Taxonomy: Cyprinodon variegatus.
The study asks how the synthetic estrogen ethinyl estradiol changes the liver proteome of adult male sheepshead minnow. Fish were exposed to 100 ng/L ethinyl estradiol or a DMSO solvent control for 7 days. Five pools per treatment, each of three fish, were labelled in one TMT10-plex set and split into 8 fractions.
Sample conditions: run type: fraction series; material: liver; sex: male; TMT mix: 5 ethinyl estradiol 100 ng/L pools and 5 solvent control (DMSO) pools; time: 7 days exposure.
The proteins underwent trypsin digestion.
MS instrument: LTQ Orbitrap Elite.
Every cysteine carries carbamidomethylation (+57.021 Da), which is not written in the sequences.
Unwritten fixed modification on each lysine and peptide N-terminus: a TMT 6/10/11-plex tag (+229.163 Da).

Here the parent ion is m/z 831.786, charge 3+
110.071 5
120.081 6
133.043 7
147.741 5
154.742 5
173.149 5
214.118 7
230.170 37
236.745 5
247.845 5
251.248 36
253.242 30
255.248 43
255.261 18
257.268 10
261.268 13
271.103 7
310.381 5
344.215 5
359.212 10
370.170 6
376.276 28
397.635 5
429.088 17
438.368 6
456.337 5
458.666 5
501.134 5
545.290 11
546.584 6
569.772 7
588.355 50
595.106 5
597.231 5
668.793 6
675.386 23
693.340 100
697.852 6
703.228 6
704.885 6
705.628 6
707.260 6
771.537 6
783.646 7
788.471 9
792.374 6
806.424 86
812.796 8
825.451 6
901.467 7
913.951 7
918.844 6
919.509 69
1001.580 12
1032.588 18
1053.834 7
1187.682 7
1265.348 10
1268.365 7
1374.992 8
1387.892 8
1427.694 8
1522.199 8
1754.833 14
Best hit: NSFDIIISNCVVNLSPDK (0.99)
Explained intensity: 50% | Bond coverage: 10 of 17 | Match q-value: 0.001 | Precursor neutral mass: 2492.336 Da | Residues whose order the peaks leave open: S2-D4, S8-V11, V12-N13, P16-D17
Peak annotations: 693.340 b4+, 806.424 b5+, 919.509 b6+, 588.355 y3+, 230.170 tag ion, 376.276 y1+, 675.386 y4+, 1032.588 b7+, 1001.580 y7+, 788.471 y5+, 133.043 imm. C(cam), 214.118 int(VN), 120.081 imm. F, 344.215 b1+